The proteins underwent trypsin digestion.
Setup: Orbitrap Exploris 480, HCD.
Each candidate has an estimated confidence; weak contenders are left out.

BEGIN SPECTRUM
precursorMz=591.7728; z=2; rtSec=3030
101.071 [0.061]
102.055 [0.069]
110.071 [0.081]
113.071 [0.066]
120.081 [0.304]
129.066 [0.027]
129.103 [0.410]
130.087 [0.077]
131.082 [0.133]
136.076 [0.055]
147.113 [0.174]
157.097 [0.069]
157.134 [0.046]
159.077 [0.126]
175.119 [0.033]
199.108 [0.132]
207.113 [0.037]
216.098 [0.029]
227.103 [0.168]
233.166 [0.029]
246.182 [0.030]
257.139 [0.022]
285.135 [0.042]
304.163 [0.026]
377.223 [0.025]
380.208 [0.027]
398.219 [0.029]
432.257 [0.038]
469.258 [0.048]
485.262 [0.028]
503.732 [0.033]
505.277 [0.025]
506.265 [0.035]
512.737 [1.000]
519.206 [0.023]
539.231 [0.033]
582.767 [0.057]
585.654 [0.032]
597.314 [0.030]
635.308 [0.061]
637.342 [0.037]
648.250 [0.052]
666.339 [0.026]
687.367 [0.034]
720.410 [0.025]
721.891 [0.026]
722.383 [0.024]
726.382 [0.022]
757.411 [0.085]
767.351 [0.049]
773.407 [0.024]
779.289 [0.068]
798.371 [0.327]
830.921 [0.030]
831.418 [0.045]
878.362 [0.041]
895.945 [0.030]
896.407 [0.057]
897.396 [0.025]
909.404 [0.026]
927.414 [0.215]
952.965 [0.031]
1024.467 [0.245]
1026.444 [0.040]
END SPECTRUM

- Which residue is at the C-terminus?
  The residue is lysine (K).

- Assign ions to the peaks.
  102.055 is E immonium, 129.103 is y1-H2O, 130.087 is y1-NH3, 131.082 is a2, 136.076 is Y immonium, 147.113 is y1, 159.077 is b2, 199.108 is internal TP, 227.103 is internal PE, 246.182 is y2, 377.223 is y3, 503.732 is y8-H2O++, 506.265 is y4, 512.737 is y8++, 519.206 is internal PEYE, 582.767 is parent-H2O++, 635.308 is y5, 648.250 is internal PEYEE, 779.289 is internal PEYEEM, 798.371 is y6, 909.404 is y7-H2O, 927.414 is y7, 1024.467 is y8

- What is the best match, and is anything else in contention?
  #1 GTPEYEEMVK [0.99]
Another precursor seems to contribute: HFLAQSFNTNEDTAEKLRSPDDERK/5 at m/z 590.49, with 285.135 is b2, 398.219 is b3, 432.257 is y3, 469.258 is b4, 597.314 is b5, 831.418 is b7